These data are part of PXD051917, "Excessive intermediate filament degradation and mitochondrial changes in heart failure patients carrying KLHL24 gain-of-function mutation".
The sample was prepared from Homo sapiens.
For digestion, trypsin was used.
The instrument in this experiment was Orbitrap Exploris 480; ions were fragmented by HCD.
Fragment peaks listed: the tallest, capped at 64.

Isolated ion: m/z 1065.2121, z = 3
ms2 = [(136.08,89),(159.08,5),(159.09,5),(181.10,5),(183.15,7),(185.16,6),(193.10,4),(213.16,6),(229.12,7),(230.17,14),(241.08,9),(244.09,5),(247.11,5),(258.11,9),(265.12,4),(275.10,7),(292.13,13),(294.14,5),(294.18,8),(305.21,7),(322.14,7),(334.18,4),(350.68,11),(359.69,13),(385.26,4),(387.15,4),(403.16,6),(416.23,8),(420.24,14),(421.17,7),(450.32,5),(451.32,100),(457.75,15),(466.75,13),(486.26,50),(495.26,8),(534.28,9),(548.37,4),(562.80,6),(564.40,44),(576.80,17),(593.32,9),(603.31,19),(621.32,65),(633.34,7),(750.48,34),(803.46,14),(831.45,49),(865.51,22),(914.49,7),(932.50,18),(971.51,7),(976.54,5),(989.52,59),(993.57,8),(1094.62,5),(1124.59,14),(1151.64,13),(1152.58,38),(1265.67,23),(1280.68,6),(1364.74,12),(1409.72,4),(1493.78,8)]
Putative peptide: [TMTpro]-DGGSPITGYLVEYQEEGTQDWIK[TMTpro]
Match confidence: firm, 99%
Modified residues: a TMTpro tag on the N-terminus and a TMTpro tag on K23
Molecular formula: C131[13C]14H219N29[15N]4O47
Theoretical neutral mass: 3192.6112 Da
Precursor mass error: +1.0 ppm
Intensity explained: 77%
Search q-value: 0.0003
Protein: Titin (TTN, Q8WZ42)
Protein positions: 18363-18385
Species: Homo sapiens
What each peak is: 136.08 = Imm-Y; 159.08 = internal TG; 159.09 = Imm-W; 185.16 = internal LV-CO; 213.16 = internal LV; 229.12 = internal VE; 244.09 = internal QD; 258.11 = internal QE; 292.13 = internal YQ; 305.21 = intact tag; 322.14 = internal TGY; 334.18 = internal GYL; 387.15 = internal QEE; 403.16 = internal EYQ-H2O; 420.24 = b1; 421.17 = internal EYQ; 451.32 = y1; 534.28 = b3; 564.40 = y2; 593.32 = a4; 603.31 = b4-H2O; 621.32 = b4; 750.48 = y3; 803.46 = a6; 831.45 = b6; 865.51 = y4; 914.49 = b7-H2O; 932.50 = b7; 971.51 = b8-H2O; 976.54 = y5-NH3; 989.52 = b8; 993.57 = y5; 1094.62 = y6; 1124.59 = a9; 1151.64 = y7; 1152.58 = b9; 1265.67 = b10; 1280.68 = y8; 1364.74 = b11; 1409.72 = y9; 1493.78 = b12